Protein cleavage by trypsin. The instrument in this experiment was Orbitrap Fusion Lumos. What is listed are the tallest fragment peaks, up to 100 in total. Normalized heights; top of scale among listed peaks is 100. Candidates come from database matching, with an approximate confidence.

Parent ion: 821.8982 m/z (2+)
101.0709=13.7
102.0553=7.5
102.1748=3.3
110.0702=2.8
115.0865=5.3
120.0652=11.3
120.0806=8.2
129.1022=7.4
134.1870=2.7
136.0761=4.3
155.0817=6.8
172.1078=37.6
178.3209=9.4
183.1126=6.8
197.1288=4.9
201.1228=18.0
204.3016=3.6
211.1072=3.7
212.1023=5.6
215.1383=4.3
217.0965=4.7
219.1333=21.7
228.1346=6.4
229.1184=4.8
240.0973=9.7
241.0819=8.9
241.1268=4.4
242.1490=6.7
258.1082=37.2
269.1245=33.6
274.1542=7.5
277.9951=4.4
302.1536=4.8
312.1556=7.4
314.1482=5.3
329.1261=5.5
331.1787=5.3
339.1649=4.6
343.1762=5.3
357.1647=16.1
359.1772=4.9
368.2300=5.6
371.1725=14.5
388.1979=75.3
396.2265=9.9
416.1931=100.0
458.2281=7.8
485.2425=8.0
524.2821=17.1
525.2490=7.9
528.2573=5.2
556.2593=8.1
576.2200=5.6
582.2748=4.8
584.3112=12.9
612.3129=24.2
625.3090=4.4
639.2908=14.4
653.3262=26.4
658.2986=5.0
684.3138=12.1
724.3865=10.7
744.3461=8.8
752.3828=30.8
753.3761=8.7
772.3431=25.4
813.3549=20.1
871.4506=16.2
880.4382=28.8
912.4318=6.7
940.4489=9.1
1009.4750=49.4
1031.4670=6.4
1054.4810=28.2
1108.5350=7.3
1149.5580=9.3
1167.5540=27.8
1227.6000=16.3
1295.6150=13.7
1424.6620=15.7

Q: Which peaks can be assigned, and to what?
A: 120.0652 -> y1 +T | 219.1333 -> y2 +V | 871.4506 -> y9 | 1227.6000 -> y12 +PVC(cam) | 212.1023 -> b3 +GGP | 269.1245 -> b4 +G | 416.1931 -> b5 +F | 612.3129 -> b7 +PV | 772.3431 -> b8 +C(cam) | 1054.4810 -> b12 | 1167.5540 -> b13 +I | 1295.6150 -> b14 +Q | 1424.6620 -> b15 +E | 102.0553 -> y1-H2O | 201.1228 -> y2-H2O | 458.2281 -> y4-H2O | 1149.5580 -> b13-H2O | 241.1268 -> a4 | 388.1979 -> a5 | 744.3461 -> a8 | 228.1346 -> int GGI | 329.1261 -> int C(cam)PA | 396.2265 -> int PAGGI | 524.2821 -> int PAGGIQ | 525.2490 -> int PVC(cam)PA | 658.2986 -> int PGFPVC(cam) | 101.0709 -> immonium Q | 120.0806 -> immonium F

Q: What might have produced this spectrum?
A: GGPGFPVC(cam)PAGGIQEVT (prob. 99%)